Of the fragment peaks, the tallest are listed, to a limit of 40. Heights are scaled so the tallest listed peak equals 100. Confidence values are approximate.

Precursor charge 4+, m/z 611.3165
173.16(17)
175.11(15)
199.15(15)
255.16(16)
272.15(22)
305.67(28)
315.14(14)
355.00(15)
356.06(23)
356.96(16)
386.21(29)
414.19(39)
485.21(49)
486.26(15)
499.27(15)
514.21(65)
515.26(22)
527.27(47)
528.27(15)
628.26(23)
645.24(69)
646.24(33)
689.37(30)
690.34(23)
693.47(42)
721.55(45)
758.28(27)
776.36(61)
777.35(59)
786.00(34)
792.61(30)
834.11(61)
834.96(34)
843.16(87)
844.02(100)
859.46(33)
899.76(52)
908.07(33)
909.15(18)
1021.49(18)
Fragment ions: 175.11 y1 +R, 272.15 y2 +P, 386.21 y3 +N, 514.21 y4 +Q, 645.24 y5 +M, 758.28 y6 +I, 859.46 y7 +T, 721.55 y12 2+, 786.00 y13 2+ +E, 908.07 y15 2+ +ED, 414.19 b4, 527.27 b5 +L, 315.14 b6 2+ +T, 693.47 b12 2+, 792.61 b14 2+ +VV, 843.16 b15 2+ +T, 899.76 b16 2+ +I, 255.16 y2-NH3, 499.27 a5, 628.26 b6 or y5-NH3, 515.26 y4 isotope, 528.27 b5 isotope, 646.24 y5 isotope
Matches:
1) RAGELTEDEVERVVTIMQNPR: firm, 99%
Modified residues: none
Calculated mass: 2441.2333 Da
Taxon: Xenopus laevis
Order not shown by the fragments: R1-E4, E7-D8, V10-R12

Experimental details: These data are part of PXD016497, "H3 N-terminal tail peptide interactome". The analysed material came from Xenopus laevis. The sample: material: egg extract; extract: biotinylated H3.3 N-terminal tail peptide pull-down, streptavidin beads. Protease for the digest: trypsin. Setup: Orbitrap Fusion, HCD. The fragment scans are low resolution (about ±0.5 m/z).